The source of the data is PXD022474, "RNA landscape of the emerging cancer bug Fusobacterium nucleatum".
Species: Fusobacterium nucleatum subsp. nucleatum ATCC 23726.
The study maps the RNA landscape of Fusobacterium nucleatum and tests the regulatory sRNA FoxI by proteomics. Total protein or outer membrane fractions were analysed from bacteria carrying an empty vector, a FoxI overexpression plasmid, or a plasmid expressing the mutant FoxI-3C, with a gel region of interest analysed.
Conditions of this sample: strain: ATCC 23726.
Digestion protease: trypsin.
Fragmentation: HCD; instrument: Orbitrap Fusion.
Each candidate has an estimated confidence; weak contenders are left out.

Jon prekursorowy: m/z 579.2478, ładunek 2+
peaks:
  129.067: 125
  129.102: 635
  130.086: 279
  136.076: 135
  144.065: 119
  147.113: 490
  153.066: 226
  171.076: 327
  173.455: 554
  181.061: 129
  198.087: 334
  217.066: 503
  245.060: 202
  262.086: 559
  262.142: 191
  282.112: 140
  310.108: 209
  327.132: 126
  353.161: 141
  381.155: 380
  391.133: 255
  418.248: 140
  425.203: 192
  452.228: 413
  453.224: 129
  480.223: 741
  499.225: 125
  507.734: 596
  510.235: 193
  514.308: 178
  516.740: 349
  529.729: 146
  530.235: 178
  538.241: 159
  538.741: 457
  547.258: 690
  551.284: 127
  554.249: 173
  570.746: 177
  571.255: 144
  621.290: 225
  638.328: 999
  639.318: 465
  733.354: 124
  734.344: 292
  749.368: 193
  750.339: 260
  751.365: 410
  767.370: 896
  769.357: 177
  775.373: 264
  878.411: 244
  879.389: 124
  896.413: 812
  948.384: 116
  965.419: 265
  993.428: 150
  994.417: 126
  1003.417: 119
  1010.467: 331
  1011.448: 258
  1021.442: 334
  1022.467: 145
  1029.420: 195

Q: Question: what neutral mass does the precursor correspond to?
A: The value is 1156.481 Da, the product of (m/z − 1.00728) and 2.

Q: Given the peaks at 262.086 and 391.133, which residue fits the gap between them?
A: The peaks are 129.047 apart, matching glutamate (E) with residue mass 129.043.

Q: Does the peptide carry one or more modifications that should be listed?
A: Yes. Reportable: oxidation on M1.

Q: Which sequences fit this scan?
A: {"M[Oxidation]NEEGYRDK": "99%"}

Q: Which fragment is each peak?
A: 638.328: y5, 767.370: y6, 896.413: y7, 129.102: y1-H2O, 262.086: b2, 147.113: y1, 198.087: b2-CH4SO, 1010.467: y8, 130.086: y1-NH3, 750.339: y6-NH3, 391.133: b3, 878.411: y7-H2O, 621.290: y5-NH3, 245.060: b2-NH3, 749.368: y6-H2O, 262.142: y2, 570.746: prec-NH3^2, 993.428: y8-NH3, 418.248: y3, 136.076: imm(Y), 327.132: b3-CH4SO, 879.389: y7-NH3

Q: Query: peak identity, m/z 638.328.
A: The m/z 638.328 peak is y5, meaning the last 5 residues (GYRDK), charge 1+.

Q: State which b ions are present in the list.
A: b2 and b3.

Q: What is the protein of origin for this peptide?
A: Beta-eliminating lyase (tnaA, D5RF17), residues 290 to 298.